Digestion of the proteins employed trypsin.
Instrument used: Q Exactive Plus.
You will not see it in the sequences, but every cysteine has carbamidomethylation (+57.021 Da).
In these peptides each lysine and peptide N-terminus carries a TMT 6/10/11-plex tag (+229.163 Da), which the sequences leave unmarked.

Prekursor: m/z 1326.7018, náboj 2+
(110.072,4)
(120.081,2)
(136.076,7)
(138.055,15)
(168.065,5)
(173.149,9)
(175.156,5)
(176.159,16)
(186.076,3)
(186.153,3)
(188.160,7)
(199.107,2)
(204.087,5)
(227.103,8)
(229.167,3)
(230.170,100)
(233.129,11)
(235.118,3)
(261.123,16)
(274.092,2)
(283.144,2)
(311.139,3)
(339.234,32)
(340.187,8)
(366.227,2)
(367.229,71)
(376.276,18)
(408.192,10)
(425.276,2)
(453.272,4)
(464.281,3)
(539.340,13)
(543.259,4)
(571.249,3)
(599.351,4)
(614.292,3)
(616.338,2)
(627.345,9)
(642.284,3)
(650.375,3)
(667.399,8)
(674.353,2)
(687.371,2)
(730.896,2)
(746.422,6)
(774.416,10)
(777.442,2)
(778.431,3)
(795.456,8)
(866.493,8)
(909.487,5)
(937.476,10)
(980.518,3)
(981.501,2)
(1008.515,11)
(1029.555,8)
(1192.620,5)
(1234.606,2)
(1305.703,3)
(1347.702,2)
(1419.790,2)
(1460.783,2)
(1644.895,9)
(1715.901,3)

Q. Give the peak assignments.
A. imm. H at 110.072, imm. F at 120.081, imm. Y at 136.076, int PE-28 at 199.107, int PE at 227.103, whole tag at 230.170, int PY-28 at 233.129, int PY at 261.123, int YF-28 at 283.144, int YF at 311.139, a1 at 339.234, int PEL at 340.187, b1 at 367.229, y1 at 376.276, int PYF at 408.192, int PELL at 453.272, b2 at 464.281, y2 at 539.340, a3 at 599.351, int PELLY at 616.338, b3 at 627.345, y3-17 at 650.375, y3 at 667.399, b9^2 at 674.353, b10^2 at 730.896, a4 at 746.422, b4 at 774.416, y4-18 at 777.442, y4-17 at 778.431, y4 at 795.456, y5 at 866.493, a5 at 909.487, b5 at 937.476, a6 at 980.518, b6 at 1008.515, y6 at 1029.555, y7 at 1192.620, b8 at 1234.606, y8 at 1305.703, b9 at 1347.702, b10 at 1460.783, y11 at 1644.895

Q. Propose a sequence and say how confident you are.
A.
1. HPYFYAPELLYYAQQYK (0.99)

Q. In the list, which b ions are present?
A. b1, b2, b3, b4, b5, b6, b8, b9 and b10.

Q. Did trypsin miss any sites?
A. There are none.

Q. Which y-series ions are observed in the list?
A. y1, y2, y3, y4, y5, y6, y7, y8 and y11.